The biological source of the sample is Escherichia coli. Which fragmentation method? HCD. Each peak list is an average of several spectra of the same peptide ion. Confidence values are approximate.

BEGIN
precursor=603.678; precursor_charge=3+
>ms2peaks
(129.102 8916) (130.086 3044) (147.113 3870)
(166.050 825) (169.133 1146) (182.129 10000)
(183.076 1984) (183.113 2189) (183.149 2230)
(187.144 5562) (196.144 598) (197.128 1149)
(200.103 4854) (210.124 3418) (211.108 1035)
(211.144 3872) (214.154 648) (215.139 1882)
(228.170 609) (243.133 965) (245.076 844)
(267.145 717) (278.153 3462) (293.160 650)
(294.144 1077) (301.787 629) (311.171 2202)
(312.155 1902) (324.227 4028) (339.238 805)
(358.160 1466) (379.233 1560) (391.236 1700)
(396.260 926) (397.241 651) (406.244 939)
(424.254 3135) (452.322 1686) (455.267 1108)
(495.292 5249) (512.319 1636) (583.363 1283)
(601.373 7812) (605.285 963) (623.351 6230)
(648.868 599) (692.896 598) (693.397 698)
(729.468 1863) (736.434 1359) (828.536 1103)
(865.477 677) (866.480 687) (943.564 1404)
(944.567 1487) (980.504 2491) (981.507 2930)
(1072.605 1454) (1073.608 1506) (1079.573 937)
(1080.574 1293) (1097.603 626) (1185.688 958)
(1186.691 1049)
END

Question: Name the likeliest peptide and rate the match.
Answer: Q(-17.03)VTIAQLEDVKPLLMK, near certain

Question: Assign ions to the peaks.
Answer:
147.113  y1 +K
278.153  y2 +M
391.236  y3 +L
601.373  y5 +PL
729.468  y6 +K
828.536  y7 +V
943.564  y8 +D
1072.605  y9 +E
1185.688  y10 +L
692.896  y12++ +AQ
211.108  b2 +Q(-17.03)V
312.155  b3 +T
129.102  y1-H2O
130.086  y1-NH3
648.868  y11-NH3++
294.144  b3-H2O
183.113  a2
324.227  internal-PLL
339.238  internal-KPL
358.160  internal-LED
452.322  internal-KPLL
455.267  internal-PLLM
693.397  y12++ isotope
944.567  y8 isotope
1073.608  y9 isotope
1186.691  y10 isotope

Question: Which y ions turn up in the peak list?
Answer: y1, y2, y3, y5, y6, y7, y8, y9, y10 and y12.

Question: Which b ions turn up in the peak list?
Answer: b2 and b3.

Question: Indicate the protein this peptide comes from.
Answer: High-affinity zinc uptake system protein ZnuA (znuA, P39172), residues 101 to 116.